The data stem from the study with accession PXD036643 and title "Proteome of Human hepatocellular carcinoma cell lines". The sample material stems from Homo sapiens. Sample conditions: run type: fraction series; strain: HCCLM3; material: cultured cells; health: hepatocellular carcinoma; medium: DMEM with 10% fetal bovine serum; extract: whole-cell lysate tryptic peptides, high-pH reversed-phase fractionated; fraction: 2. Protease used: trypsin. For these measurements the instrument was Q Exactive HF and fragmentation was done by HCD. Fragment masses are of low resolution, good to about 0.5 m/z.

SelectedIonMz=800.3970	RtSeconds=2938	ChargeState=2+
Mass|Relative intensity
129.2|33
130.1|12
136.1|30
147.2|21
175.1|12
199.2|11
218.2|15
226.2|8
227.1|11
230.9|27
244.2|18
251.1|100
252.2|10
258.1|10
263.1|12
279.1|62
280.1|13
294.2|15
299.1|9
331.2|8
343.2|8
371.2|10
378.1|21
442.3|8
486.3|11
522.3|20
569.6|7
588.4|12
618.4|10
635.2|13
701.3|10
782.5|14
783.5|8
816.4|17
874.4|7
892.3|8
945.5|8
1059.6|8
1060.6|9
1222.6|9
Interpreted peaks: 129.2 (y_1-H2O) | 136.1 (Imm-Y) | 147.2 (y_1) | 218.2 (y_2) | 251.1 (a_2) | 279.1 (b_2) | 331.2 (y_3) | 378.1 (b_3) | 442.3 (y_4-NH3) | 588.4 (y_5) | 701.3 (y_6) | 816.4 (y_7) | 1059.6 (y_9) | 1222.6 (y_10)
Peptide matches:
1) DYVYDKDIEQIAK: confident, 99%
Modifications: none
Formula: C72H110N16O25
Calculated mass: 1598.7828 Da
Mass error: -2.1 ppm
Share of listed intensity explained: 54%
Backbone bonds with an ion: 9 of 12
Precursor neutral mass: 1598.779 Da